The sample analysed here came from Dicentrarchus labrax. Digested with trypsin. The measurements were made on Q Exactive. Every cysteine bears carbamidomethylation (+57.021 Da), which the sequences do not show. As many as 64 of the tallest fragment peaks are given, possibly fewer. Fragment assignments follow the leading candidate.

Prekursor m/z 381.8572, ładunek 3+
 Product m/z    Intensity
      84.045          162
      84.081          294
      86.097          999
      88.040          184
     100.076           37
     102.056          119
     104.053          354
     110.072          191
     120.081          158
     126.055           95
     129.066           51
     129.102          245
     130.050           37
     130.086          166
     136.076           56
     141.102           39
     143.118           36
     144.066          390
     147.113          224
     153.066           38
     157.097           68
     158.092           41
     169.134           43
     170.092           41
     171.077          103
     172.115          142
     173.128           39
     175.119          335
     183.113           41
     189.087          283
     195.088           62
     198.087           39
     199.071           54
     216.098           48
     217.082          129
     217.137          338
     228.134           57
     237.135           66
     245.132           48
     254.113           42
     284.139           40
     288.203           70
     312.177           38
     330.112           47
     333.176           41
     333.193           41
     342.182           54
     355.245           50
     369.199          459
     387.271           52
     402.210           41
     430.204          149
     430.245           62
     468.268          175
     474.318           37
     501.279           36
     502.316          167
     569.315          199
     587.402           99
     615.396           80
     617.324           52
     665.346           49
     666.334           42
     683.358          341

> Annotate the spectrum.
175.119 (y1 +R), 312.177 (y2 +H), 369.199 (y3 +G), 468.268 (y4 +V), 569.315 (y5 +T), 683.358 (y6 +N), 342.182 (y6^2+), 217.082 (b2 +DT), 158.092 (y1-NH3), 665.346 (y6-H2O), 666.334 (y6-NH3), 333.176 (y6-H2O^2+), 199.071 (b2-H2O), 330.112 (b3-H2O), 88.040 (a1), 189.087 (a2), 129.102 (internal VG-CO), 157.097 (internal VG), 195.088 (internal GH), 198.087 (internal NT-H2O), 216.098 (internal NT), 217.137 (internal MI-CO), 228.134 (internal IN), 245.132 (internal MI), 86.097 (immonium L/I), 104.053 (immonium M), 110.072 (immonium H)

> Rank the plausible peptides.
1. DTMINTVGHR, probability 99%

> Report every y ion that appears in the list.
y1, y2, y3, y4, y5 and y6.

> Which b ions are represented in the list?
b2.

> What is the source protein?
Enoyl-CoA delta isomerase 1, mitochondrial (eci1, A0A8C4HH04), residues 190 to 199.

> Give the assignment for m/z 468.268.
The ion observed at m/z 468.268 is y4. It represents the last 4 residues (VGHR), charge 1+.